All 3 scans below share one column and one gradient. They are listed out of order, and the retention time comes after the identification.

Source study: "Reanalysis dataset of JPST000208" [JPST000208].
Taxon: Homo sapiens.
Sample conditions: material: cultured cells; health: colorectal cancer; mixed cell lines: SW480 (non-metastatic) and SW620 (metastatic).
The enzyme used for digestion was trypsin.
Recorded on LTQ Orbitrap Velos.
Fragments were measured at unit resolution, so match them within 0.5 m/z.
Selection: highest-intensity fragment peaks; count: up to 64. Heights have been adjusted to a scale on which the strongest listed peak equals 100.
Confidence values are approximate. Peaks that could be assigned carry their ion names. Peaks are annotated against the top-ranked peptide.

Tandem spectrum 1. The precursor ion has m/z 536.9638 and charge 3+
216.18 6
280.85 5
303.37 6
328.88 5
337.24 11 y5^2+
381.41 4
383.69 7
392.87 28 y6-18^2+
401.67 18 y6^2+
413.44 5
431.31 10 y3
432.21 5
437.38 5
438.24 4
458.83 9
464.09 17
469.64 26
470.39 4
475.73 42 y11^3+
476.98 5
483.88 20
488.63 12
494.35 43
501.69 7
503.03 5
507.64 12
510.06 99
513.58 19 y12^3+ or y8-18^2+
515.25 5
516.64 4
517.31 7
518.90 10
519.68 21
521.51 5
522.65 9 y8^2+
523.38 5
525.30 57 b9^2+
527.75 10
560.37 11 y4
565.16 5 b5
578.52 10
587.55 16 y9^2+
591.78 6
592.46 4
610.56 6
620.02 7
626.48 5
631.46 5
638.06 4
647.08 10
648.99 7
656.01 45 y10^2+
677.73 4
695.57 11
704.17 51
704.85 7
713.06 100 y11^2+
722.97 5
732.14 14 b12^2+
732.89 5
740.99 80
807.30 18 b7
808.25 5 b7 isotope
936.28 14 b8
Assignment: ALNHEIEELEKRK
Estimated probability: 99%
Eluted at 32.8 min

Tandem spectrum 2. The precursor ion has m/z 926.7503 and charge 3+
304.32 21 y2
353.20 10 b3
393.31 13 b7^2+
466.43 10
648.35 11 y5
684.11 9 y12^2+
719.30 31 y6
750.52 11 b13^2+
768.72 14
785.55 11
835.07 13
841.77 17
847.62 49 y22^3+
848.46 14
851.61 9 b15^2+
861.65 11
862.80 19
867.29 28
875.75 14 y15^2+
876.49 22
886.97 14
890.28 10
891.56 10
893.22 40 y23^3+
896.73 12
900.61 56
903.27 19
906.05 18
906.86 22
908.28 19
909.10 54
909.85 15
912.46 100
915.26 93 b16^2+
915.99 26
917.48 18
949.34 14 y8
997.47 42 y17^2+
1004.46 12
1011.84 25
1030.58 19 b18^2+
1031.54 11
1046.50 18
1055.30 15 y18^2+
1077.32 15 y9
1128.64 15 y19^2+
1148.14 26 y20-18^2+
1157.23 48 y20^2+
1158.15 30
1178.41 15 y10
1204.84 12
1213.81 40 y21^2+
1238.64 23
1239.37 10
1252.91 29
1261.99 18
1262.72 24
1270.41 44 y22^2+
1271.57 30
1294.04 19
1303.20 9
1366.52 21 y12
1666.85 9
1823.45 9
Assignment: THNIGFDKDSC[Carbamidomethyl]HSTTKTEASQEER
Estimated probability: 99%
Eluted at 14.8 min

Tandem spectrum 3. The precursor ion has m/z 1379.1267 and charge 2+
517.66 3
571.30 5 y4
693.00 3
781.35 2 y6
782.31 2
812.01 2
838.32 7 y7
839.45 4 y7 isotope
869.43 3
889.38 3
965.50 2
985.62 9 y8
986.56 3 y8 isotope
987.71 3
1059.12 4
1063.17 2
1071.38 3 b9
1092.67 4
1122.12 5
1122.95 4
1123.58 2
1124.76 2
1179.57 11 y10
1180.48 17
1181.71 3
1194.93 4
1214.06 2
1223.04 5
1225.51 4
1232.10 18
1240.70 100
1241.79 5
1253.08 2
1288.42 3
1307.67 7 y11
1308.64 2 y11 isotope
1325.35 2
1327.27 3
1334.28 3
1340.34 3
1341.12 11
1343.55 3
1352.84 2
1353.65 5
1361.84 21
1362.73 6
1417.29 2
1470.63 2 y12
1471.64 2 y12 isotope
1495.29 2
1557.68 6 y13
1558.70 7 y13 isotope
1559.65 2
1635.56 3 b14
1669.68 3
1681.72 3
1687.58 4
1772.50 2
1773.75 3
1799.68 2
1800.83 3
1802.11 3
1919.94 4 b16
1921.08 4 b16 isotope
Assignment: YDYNSGEELESYKGHFGPIHC[Carbamidomethyl]VR
Estimated probability: 99%
Eluted at 44.2 min